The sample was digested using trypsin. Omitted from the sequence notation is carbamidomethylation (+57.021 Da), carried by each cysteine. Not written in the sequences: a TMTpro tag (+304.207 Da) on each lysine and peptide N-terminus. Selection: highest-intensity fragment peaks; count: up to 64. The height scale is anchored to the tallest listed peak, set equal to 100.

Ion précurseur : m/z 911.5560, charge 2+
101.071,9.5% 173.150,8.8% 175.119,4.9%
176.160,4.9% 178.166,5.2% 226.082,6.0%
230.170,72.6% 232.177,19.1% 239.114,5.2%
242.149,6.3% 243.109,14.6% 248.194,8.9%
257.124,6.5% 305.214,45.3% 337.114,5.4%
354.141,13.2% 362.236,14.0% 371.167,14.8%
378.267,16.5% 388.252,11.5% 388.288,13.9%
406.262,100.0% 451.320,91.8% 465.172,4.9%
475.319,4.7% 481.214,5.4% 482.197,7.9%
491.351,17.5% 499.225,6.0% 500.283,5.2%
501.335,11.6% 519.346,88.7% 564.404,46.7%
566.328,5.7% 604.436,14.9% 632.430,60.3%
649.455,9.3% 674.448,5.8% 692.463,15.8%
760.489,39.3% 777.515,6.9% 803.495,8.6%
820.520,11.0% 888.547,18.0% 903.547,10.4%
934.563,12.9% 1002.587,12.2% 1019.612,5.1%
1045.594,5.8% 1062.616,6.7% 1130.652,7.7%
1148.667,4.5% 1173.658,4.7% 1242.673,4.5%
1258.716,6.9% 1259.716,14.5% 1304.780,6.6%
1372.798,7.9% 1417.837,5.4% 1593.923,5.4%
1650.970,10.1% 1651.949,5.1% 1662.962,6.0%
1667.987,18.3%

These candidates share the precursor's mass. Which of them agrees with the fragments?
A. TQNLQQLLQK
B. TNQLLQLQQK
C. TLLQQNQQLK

C = TLLQQNQQLK. Matched b and y ions: 4 for A, 4 for B and 14 for C.

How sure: 99%
Fragment matches: immonium Q (101.071), int LQ (242.149), int QN (243.109), int QQ (257.124), cleaved tag (305.214), int QQN (371.167), a1 (378.267), b1 (406.262), y1 (451.320), a2 (491.351), int QQNQ (499.225), b2-H2O (501.335), b2 (519.346), y2 (564.404), a3 (604.436), b3 (632.430), y3-H2O (674.448), y3 (692.463), b4 (760.489), y4-NH3 (803.495), y4 (820.520), b5 (888.547), y5 (934.563), b6 (1002.587), y6-NH3 (1045.594), y6 (1062.616), b7 (1130.652), y7-NH3 (1173.658), b8 (1258.716)